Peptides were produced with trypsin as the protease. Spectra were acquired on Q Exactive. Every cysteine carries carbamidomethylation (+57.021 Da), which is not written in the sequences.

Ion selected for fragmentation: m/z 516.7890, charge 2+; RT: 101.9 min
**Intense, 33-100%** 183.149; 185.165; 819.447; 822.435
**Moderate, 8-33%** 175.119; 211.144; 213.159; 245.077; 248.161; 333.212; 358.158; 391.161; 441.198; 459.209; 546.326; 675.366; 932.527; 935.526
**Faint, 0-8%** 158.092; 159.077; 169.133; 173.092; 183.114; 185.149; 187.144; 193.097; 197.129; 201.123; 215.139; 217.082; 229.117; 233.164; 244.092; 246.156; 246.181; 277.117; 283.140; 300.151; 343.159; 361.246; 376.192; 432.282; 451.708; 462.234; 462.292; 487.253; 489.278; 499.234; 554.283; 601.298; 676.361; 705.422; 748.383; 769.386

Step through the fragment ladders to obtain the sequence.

In neutral form, the 2+ precursor at m/z 516.7890 has a mass of 1031.563 Da.

Reading the y ions from the C-terminus, with water plus a proton (19.018) as the start:
y2 246.181: +227.163 = a gap consistent with K + V
y3 333.212: +87.031 = S
y4 432.282: +99.070 = V
y5 546.326: +114.044 = N
y6 675.366: +129.040 = E
y7 822.435: +147.069 = F
y8 935.526: +113.091 = L/I
Whole peptide (MH+) minus the last y ion: 97.04 = P

b-ion ladder, read starting at the N-terminus, from a single proton (1.007):
b2 211.144: +210.137 = a gap consistent with L/I + P
b4 487.253: +276.109 = a gap consistent with E + F
b5 601.298: +114.045 = N

That gives PLFENVS{227.163}; these steps do not settle the rest. Mass does not tell L from I, so L stands for either.

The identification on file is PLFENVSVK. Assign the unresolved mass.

227.163 = VK (calculated 227.163)
The peptide's calculated mass is 1031.565 Da.

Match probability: 99%
Peaks accounted for:
183.149  a2+
822.435  y7+
935.526  y8+
211.144  b2+
333.212  y3+
675.366  y6+
391.161  internal FEN
546.326  y5+
277.117  internal FE
601.298  b5+
487.253  b4+
769.386  b7-H2O+
432.282  y4+
244.092  internal EN
343.159  internal ENV
246.181  y2+